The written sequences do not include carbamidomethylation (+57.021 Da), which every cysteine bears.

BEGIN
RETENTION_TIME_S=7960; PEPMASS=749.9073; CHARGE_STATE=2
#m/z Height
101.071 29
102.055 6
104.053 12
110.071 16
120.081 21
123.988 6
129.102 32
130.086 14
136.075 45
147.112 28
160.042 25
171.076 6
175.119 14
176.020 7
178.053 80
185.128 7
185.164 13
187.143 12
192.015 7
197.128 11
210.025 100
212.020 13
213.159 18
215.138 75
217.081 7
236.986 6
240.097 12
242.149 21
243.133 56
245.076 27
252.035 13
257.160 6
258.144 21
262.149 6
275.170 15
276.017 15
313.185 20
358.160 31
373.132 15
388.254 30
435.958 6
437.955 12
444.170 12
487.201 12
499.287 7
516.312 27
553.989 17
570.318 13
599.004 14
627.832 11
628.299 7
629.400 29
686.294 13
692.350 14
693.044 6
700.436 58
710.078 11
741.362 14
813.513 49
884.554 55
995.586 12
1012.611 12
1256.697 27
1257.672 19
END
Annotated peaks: a2 = 215.138, y6 = 700.436, b2 = 243.133, y8 = 884.554, y7 = 813.513, y1-H2O = 129.102, b3 = 358.160, y3 = 388.254, y5 = 629.400, immonium Q = 101.071, y1 = 147.112, y4 = 516.312, int(ED) = 245.076, y2-NH3 = 258.144, int(IQ) = 242.149, int(QAL) = 313.185, y2 = 275.170, int(DEQ) = 373.132, y1-NH3 = 130.086, b6 = 686.294, y9-NH3 = 995.586, b4 = 487.201, y9 = 1012.611, int(DEQA) = 444.170, int(AL) = 185.128, int(ED-CO) = 217.081, y4-NH3 = 499.287, y2-H2O = 257.160, immonium E = 102.055
Leading candidate: IEDEQALAIQLQK
Estimated probability: 50%
Alternative assignments: IEDEQALALQLQK 50%
The sequence fits with Ile and with Leu.
Precursor neutral mass: 1497.800 Da

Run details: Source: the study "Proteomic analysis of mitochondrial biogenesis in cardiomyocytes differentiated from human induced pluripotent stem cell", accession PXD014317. The study covers Homo sapiens and Mus musculus. Enzyme used for proteolysis: trypsin. Analysis was carried out on Q Exactive.